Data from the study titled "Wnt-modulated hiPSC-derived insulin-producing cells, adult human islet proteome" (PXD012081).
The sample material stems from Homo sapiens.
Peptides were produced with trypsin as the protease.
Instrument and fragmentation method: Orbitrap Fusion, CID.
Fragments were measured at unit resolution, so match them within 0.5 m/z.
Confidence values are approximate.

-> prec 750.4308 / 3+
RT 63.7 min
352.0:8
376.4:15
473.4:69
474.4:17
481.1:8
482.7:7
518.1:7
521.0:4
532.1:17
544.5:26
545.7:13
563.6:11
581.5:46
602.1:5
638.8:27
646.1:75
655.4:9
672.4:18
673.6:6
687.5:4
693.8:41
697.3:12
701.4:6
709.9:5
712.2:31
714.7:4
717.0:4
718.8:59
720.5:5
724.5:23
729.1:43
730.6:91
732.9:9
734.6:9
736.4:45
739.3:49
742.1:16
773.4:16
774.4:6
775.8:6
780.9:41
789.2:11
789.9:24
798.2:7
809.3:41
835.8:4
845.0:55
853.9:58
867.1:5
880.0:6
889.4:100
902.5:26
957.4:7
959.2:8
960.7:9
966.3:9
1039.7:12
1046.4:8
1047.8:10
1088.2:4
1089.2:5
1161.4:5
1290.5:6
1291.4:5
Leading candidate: [TMT6plex]-K[TMT6plex]DSSSVVEWTQAPK[TMT6plex] - secure, 99%
Mass error: +1.5 ppm
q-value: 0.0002
Order not fixed by the main ion series: K1-D2, S5-V6
Ion assignments: b(2)++ at 352.0, y(1) at 376.4, y(2) at 473.4, y(2) isotope at 474.4, b(6)++ at 532.1, y(3) at 544.5, b(7)++ at 581.5, b(8)++ at 646.1, y(4)-NH3 at 655.4, y(4) at 672.4, y(4) isotope at 673.6, y(10)++ at 687.5, b(9)++ at 739.3, y(5) at 773.4, b(11)++ at 853.9, b(12)-H2O++ at 880.0, b(12)++ at 889.4